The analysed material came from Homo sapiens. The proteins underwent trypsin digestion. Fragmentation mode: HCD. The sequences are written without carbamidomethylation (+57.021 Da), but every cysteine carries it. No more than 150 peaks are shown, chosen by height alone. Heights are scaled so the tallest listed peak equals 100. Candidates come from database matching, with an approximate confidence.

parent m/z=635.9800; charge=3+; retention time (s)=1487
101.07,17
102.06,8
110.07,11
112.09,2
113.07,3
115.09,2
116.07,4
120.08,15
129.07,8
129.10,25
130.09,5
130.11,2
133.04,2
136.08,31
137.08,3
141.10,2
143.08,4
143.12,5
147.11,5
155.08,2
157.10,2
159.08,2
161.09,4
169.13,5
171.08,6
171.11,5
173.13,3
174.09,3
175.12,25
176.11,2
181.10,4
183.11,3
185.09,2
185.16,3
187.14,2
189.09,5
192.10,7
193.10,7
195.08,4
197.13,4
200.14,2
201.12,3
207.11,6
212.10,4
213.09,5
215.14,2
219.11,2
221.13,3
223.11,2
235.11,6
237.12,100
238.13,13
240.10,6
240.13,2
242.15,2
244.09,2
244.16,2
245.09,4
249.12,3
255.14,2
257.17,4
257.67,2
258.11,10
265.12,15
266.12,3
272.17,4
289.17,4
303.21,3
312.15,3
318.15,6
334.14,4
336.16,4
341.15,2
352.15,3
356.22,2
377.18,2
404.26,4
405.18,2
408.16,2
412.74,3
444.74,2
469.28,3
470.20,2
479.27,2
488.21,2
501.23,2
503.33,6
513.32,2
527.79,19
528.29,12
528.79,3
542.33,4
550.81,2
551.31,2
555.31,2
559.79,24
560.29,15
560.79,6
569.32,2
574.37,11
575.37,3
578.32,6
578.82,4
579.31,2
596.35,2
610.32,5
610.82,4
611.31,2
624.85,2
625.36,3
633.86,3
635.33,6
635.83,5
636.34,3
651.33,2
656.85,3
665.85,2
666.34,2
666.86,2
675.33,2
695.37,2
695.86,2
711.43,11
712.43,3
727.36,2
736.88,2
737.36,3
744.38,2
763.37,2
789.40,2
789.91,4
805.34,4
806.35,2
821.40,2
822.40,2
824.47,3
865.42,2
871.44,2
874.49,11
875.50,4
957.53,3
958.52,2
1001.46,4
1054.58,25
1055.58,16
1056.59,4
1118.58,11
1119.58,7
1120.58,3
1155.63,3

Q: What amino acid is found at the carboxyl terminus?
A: R, that is, arginine.

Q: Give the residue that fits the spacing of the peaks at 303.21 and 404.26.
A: The gap is 101.05, which matches threonine (T), residue mass 101.05.

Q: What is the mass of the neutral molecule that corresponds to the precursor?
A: First m/z − 1.00728, then × 3: 1904.918 Da.

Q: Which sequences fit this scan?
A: TYSTSFTPM[+15.9949]YHAVTKR - almost certain, 99%

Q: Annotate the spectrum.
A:
m/z 110.07: Imm-H
m/z 112.09: Imm-R-NH3
m/z 120.08: Imm-F
m/z 136.08: Imm-Y
m/z 137.08: Imm-Y isotope
m/z 143.12: internal-AV-CO
m/z 161.09: internal-ST-CO
m/z 171.08: internal-ST-H2O
m/z 171.11: internal-AV
m/z 173.13: internal-VT-CO
m/z 175.12: y1
m/z 183.11: internal-VT-H2O
m/z 189.09: internal-ST
m/z 201.12: internal-VT
m/z 207.11: internal-SF-CO
m/z 221.13: internal-FT-CO
m/z 235.11: internal-SF
m/z 237.12: a2
m/z 238.13: a2 isotope
m/z 245.09: internal-PM[+15.9949]
m/z 249.12: internal-FT
m/z 265.12: b2
m/z 266.12: b2 isotope
m/z 303.21: y2
m/z 318.15: internal-TSF-H2O
m/z 334.14: b3-H2O
m/z 336.16: internal-TSF
m/z 352.15: b3
m/z 356.22: y6^2
m/z 404.26: y3
m/z 408.16: internal-PM[+15.9949]Y
m/z 503.33: y4
m/z 527.79: y9-CH4SO^2
m/z 528.29: y9-CH4SO^2 isotope
m/z 528.79: y9-CH4SO^2 2nd isotope
m/z 559.79: y9^2
m/z 560.29: y9^2 isotope
m/z 560.79: y9^2 2nd isotope
m/z 574.37: y5
m/z 575.37: y5 isotope
m/z 578.32: y10-CH4SO^2
m/z 578.82: y10-CH4SO^2 isotope
m/z 610.32: y10^2
m/z 610.82: y10^2 isotope
m/z 611.31: y10^2 2nd isotope
m/z 675.33: y11-NH3^2
m/z 695.37: y12-CH4SO^2
m/z 695.86: y12-CH4SO^2 isotope
m/z 711.43: y6
m/z 712.43: y6 isotope
m/z 727.36: y12^2
m/z 821.40: y14^2
m/z 874.49: y7
m/z 875.50: y7 isotope
m/z 957.53: y8-CH4SO
m/z 1054.58: y9-CH4SO
m/z 1055.58: y9-CH4SO isotope
m/z 1056.59: y9-CH4SO 2nd isotope
m/z 1118.58: y9
m/z 1119.58: y9 isotope
m/z 1120.58: y9 2nd isotope
m/z 1155.63: y10-CH4SO

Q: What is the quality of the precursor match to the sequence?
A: The m/z should be 635.9770 in theory, so the error is +4.8 ppm.

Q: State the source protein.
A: Glutathione reductase, mitochondrial (GSR, P00390), residues 442 to 457.

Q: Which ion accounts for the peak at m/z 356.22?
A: m/z 356.22 is labelled y6^2, which refers to the last 6 residues (HAVTKR), charge 2+.

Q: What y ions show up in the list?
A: y1, y2, y3, y4, y5, y6, y7, y9, y10, y12 and y14.